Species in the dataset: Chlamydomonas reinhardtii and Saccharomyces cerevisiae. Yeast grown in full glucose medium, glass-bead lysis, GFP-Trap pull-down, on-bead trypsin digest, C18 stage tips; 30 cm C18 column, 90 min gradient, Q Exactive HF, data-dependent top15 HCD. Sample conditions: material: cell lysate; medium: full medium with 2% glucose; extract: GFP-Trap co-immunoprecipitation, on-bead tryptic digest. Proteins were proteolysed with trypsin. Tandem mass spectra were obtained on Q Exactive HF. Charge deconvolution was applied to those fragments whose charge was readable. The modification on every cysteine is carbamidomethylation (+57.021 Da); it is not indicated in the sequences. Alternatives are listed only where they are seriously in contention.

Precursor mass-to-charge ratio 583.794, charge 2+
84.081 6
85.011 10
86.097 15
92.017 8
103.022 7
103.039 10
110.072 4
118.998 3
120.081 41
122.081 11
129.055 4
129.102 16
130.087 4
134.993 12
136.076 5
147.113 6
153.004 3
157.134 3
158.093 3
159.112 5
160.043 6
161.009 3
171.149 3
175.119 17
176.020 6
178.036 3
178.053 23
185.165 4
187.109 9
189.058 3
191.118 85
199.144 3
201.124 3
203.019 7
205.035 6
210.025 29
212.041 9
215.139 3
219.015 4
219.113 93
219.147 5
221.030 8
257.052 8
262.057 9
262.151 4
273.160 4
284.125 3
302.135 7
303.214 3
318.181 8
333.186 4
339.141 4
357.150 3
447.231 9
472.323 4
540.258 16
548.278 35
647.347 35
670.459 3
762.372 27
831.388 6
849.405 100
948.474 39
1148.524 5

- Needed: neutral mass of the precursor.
  Subtract 1.00728 from the m/z and multiply the result by 2: 1165.573 Da.

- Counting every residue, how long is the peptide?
  Number of residues: 11.

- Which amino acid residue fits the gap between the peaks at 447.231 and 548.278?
  Observed 101.047, residue mass 101.048, matched to threonine (T).

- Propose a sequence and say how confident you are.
  AFVSDVTNASR
Confidence: high

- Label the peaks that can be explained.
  {"y1 +R": 175.119, "y2 +S": 262.151, "y3 +A": 333.186, "y4 +N": 447.231, "y5 +T": 548.278, "y6 +V": 647.347, "y7 +D": 762.372, "y8 +S": 849.405, "y9 +V": 948.474, "b2 +AF": 219.113, "b3 +V": 318.181, "y1-NH3": 158.093, "y8-H2O": 831.388, "a2": 191.118, "internal VS-CO": 159.112, "internal VS": 187.109, "internal VT": 201.124, "internal VSD-H2O": 284.125, "internal VSD": 302.135, "imm(F)": 120.081}

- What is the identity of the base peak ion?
  Ion: y8. m/z: 849.405. Corresponds to the last 8 residues (SDVTNASR), charge 1+.

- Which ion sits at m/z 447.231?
  The signal at m/z 447.231 corresponds to y4, namely the last 4 residues (NASR), charge 1+.

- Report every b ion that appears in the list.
  b2 and b3.